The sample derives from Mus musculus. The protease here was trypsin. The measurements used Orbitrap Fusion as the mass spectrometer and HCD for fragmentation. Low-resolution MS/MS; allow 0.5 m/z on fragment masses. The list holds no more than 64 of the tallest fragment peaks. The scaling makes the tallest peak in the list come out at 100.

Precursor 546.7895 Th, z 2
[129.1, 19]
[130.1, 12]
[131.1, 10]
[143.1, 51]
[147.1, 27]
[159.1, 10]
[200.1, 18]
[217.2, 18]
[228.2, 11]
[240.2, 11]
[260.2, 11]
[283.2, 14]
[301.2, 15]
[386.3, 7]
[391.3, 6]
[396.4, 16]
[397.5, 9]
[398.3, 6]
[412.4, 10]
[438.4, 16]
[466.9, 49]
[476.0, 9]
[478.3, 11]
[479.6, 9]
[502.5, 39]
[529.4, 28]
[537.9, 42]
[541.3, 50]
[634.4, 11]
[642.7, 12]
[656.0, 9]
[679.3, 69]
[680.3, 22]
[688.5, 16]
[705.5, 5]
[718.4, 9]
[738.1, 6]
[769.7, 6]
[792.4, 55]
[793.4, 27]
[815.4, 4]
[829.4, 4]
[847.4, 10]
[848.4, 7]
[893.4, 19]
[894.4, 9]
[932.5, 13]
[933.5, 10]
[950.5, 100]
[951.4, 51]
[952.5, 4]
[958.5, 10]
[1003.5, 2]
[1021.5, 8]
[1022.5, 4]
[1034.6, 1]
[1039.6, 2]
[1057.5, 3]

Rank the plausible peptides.
AAGTLNSSMLK
Est. probability: 99%

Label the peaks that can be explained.
129.1  y1-18
143.1  b2
147.1  y1
200.1  b3
260.2  y2
283.2  b4-18
301.2  b4
386.3  a5
391.3  y3
466.9  y9-18^2
476.0  y9^2
478.3  y4
502.5  y10-18^2
537.9  precursor-18^2
679.3  y6
680.3  y6 13C
792.4  y7
793.4  y7 13C
815.4  b9-18
893.4  y8
894.4  y8 13C
932.5  y9-18
950.5  y9
951.4  y9 13C
1003.5  y10-18
1021.5  y10
1022.5  y10 13C

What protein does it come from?
Rho guanine nucleotide exchange factor TIAM1 (Tiam1, Q60610), residues 902 to 912.

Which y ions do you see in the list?
y1, y2, y3, y4, y6, y7, y8, y9 and y10.